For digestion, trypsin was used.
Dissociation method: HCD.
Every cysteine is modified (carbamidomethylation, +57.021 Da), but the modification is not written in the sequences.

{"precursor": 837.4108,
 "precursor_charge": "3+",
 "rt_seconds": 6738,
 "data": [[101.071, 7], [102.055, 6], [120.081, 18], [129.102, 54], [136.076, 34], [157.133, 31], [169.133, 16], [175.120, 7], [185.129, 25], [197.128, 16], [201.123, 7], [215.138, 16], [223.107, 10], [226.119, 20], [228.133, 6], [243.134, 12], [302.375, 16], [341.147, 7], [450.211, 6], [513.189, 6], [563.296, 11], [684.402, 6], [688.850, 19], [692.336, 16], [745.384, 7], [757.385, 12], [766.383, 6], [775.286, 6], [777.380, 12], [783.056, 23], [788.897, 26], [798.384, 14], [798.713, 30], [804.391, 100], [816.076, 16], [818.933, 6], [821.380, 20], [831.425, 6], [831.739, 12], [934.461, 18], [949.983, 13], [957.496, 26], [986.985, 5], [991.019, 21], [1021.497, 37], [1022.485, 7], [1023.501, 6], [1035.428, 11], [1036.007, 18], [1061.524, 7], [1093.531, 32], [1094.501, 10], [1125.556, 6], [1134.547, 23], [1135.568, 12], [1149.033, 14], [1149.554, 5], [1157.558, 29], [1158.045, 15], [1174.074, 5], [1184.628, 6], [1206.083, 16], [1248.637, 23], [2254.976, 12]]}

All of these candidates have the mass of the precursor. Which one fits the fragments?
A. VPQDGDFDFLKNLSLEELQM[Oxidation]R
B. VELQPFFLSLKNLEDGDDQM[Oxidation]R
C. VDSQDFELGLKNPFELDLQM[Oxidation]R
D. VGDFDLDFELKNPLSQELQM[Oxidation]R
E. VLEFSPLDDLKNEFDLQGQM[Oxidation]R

VPQDGDFDFLKNLSLEELQM[Oxidation]R, option A. Totals of matched b and y ions: 18 for A, 3 for B, 5 for C, 5 for D and 4 for E.

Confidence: secure
Ions assigned: y1 (175.120), y3 (450.211), y4 (563.296), y5 (692.336), y6 (821.380), y7 (934.461), y8 (1021.497), y10 (1248.637), y11^2 (688.850), y13^2 (818.933), y15^2 (949.983), y17^2 (1036.007), y18^2 (1093.531), y19^2 (1157.558), y20^2 (1206.083), y20^3 (804.391), b2 (197.128), b13^2 (745.384), b14^2 (788.897), y6-CH4SO (757.385), y8-CH4SO (957.496), y10-CH4SO (1184.628), y18-CH4SO^2 (1061.524), y19-CH4SO^2 (1125.556), y19-NH3^2 (1149.033), y20-CH4SO^2 (1174.074), b18-NH3^2 (1022.485), a2 (169.133), p-CH4SO^3 (816.076), p-H2O^3 (831.425), p-NH3^3 (831.739), internal PQD (341.147), internal PQDGD (513.189), imm(Q) (101.071), imm(E) (102.055), imm(F) (120.081)